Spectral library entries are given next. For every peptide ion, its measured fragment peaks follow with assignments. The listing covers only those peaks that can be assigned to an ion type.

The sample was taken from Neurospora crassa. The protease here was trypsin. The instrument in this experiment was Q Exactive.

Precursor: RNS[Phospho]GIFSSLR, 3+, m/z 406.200
112.087 [583] <Imm-R-NH3>
120.081 [10000] <Imm-F>
157.109 [439] <y1-H2O>
158.092 [590] <y1-NH3>
173.129 [524] <int(SL-CO)>
175.119 [3159] <y1>
201.124 [922] <int(SL)>
271.152 [1814] <b2>
271.179 [441] <y2-NH3>
288.202 [1072] <y2>
340.171 [831] <b3-H3PO4>
375.235 [1470] <y3>
397.195 [4338] <b4-H3PO4>
462.267 [3860] <y4>
510.278 [1263] <b5-H3PO4>
580.259 [906] <a5>
608.257 [515] <b5>
609.338 [2502] <y5>
Assignment confidence: secure

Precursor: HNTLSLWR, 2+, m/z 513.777
110.072 [10000] <Imm-H>
112.087 [567] <Imm-R-NH3>
158.092 [406] <y1-NH3>
159.092 [630] <Imm-W>
173.129 [479] <int(LS-CO)>
175.119 [2251] <y1>
201.124 [309] <int(LS)>
216.098 [256] <int(NT)>
235.083 [688] <b2-NH3>
252.109 [1299] <b2>
344.172 [634] <y2-NH3>
561.320 [407] <y4>
674.402 [392] <y5>
775.448 [970] <y6>
872.468 [337] <y7-NH3>
889.490 [1514] <y7>
Assignment confidence: secure